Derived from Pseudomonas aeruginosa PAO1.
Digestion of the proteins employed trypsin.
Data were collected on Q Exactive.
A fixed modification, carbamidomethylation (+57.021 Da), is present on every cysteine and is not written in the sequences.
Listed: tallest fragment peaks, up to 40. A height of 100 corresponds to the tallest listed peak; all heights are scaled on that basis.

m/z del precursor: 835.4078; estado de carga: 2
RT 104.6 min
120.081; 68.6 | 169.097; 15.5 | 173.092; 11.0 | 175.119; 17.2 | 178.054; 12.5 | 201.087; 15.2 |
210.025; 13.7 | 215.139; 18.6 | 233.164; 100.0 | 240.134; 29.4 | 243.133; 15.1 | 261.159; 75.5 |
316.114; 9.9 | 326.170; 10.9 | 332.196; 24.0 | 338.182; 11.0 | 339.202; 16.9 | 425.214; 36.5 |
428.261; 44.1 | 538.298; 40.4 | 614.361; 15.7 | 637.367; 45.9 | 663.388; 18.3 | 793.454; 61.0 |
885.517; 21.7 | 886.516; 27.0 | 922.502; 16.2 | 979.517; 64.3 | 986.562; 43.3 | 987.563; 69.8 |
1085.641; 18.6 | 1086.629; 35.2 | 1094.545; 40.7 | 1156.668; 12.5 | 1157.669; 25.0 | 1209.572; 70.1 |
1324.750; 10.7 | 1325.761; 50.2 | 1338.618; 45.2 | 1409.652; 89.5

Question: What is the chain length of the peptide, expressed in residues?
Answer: Number of residues: 15.

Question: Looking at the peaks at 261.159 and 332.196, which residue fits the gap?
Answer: Observed 71.037, residue mass 71.037, matched to alanine (A).

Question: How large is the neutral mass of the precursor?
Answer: Take the m/z, subtract 1.00728, multiply what remains by 2, and you get 1668.801 Da.

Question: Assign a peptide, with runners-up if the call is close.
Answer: FLAEDDGEGVVLSYR (99%)

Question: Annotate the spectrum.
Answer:
175.119,y1
338.182,y2
425.214,y3
538.298,y4
637.367,y5
793.454,y7
922.502,y8
979.517,y9
1094.545,y10
1209.572,y11
1338.618,y12
1409.652,y13
261.159,b2
332.196,b3
233.164,a2
173.092,int AE-CO
201.087,int AE
316.114,int AED
120.081,imm(F)
Likely interfering peptide: ELTPAAVTGTLSVPVGR, charge 2, m/z 834.47; its peaks: b2 243.133, y4 428.261, y6 614.361, y9 885.517, y10 986.562, y12 1156.668, y14 1324.750